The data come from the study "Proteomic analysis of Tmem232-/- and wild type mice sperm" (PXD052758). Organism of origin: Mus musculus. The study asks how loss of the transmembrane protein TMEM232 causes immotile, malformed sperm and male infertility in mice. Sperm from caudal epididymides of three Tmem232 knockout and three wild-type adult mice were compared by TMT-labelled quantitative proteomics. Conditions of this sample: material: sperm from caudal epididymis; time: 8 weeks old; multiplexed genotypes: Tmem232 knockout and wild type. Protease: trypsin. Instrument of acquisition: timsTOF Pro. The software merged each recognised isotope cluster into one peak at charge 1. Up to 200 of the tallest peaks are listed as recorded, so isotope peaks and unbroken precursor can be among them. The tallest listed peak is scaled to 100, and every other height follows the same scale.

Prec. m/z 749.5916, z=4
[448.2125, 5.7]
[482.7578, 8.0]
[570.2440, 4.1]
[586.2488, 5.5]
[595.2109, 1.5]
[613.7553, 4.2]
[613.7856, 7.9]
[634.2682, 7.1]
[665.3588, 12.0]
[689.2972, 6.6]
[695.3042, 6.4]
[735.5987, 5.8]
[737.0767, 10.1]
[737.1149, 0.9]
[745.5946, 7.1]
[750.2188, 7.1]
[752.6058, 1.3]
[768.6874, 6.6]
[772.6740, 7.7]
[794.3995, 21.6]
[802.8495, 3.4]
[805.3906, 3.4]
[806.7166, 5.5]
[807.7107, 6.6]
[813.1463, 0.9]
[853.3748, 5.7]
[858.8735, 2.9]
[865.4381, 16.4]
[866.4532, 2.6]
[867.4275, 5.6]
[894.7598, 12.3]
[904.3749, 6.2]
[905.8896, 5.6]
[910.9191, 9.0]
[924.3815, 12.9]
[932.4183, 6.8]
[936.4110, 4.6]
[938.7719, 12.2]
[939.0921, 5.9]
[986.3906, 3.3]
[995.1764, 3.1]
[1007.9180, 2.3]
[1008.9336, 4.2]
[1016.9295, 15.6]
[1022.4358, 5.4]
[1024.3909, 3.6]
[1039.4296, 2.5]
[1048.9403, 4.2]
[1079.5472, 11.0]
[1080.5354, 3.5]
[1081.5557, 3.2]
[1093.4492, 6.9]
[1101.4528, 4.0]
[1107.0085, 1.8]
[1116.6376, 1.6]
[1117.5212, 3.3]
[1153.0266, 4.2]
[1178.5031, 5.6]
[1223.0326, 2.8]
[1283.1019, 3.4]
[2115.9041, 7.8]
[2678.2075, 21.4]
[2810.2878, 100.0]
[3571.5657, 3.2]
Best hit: GQMNFNADSSQHKDENIDVAENLYQK 90%
Calculated mass: 2994.3414 Da
Intensity explained: 40%
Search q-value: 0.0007
Measured neutral mass: 2994.337 Da
Residues whose order the peaks leave open: G1-Q2, M3-N4, A7-I17, Y24-K26
Assignments: 665.36 is y5 | 794.40 is y6 | 865.44 is y7 | 482.76 is y8++ | 1079.55 is y9 | 768.69 is y20+++ | 806.72 is y21+++ | 1283.10 is y22++ | 2810.29 is y24 | 1223.03 is b22++ | 853.37 is b23+++ | 1007.92 is b18-NH3++